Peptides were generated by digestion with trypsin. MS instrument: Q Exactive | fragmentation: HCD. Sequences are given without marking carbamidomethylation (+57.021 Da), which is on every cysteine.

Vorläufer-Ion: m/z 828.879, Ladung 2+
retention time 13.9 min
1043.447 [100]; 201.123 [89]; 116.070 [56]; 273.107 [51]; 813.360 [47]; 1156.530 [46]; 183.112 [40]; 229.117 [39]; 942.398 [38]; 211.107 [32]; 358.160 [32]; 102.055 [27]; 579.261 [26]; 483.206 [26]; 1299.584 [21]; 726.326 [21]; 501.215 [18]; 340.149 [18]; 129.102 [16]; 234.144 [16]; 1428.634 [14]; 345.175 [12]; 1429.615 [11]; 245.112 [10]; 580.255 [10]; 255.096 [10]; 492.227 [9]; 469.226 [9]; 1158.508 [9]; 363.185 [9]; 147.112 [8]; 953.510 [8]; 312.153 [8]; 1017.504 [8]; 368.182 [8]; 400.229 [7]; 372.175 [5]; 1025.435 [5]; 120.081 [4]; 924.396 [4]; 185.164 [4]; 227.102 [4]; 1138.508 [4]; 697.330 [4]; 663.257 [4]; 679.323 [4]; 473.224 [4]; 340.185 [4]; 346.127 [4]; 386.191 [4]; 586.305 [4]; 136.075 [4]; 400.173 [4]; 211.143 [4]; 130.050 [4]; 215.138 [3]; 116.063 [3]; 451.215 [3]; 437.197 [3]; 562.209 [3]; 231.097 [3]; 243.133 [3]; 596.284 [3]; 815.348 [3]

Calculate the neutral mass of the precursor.
1655.743 Da; that is (m/z − 1.00728) times 2.

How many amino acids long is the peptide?
14 residues in total.

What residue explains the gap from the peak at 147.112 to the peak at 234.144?
The interval measures 87.032 and matches serine (S), residue mass 87.032.

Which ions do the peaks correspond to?
a1 102.055
imm(F) 120.081
y1-H2O 129.102
y1 147.112
a2 201.123
b2-H2O 211.107
internal LT 215.138
b2 229.117
internal TE 231.097
y2 234.144
internal EE[+14.0157]-CO 245.112
internal EE[+14.0157]-H2O 255.096
internal EE[+14.0157] 273.107
b3-H2O 340.149
y3-H2O 345.175
b3 358.160
y3 363.185
internal EE[+14.0157]L-H2O 368.182
internal VEE[+14.0157] 372.175
internal EE[+14.0157]L 386.191
a4 473.224
b4-H2O 483.206
y4 492.227
b4 501.215
y5 579.261
b5-H2O 596.284
b6-H2O 697.330
y6 726.326
y7 813.360
y8-H2O 924.396
y8 942.398
y9-H2O 1025.435
y9 1043.447
y10-H2O 1138.508
y10 1156.530
y11 1299.584
y12 1428.634

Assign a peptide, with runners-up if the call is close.
- EVEE[+14.0157]LTESFSEESK	0.90

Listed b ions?
b2, b3 and b4.

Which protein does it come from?
Myosin-2 heavy chain (mhcA, P08799, Dictyostelium discoideum), residues 983 to 996.

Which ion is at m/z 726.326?
The annotation at m/z 726.326 is y6, which stands for the last 6 residues (FSEESK), charge 1+.